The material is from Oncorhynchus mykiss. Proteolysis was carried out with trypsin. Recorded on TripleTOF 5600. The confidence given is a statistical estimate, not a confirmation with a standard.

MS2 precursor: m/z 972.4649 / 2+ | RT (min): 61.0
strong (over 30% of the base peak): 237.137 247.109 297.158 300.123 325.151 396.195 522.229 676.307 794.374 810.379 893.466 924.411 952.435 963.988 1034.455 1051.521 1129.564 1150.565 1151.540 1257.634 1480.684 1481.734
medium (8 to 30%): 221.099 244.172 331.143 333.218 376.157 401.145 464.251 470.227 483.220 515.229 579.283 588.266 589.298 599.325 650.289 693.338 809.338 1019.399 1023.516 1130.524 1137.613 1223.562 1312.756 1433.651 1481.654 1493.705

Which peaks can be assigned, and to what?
{"333.218": "y(3)", "464.251": "y(4)", "579.283": "y(5)", "794.374": "y(7)", "1129.564": "y(10)", "1257.634": "y(11)", "325.151": "b(4)", "396.195": "b(5)", "483.220": "b(6)", "952.435": "b(10)", "1150.565": "b(12)", "1480.684": "b(15)", "676.307": "y(6)-NH3", "522.229": "b(7)-H2O", "1034.455": "b(11)-NH3", "297.158": "a(4)"}

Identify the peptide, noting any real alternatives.
[Gln->pyro-Glu]-QGGVASGFQHVVTNDMSVK (prob. 99%)

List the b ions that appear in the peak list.
b4, b5, b6, b10, b12 and b15.

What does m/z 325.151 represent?
m/z 325.151 is identified as b(4), representing the first 4 residues (QGGV), charge 1+.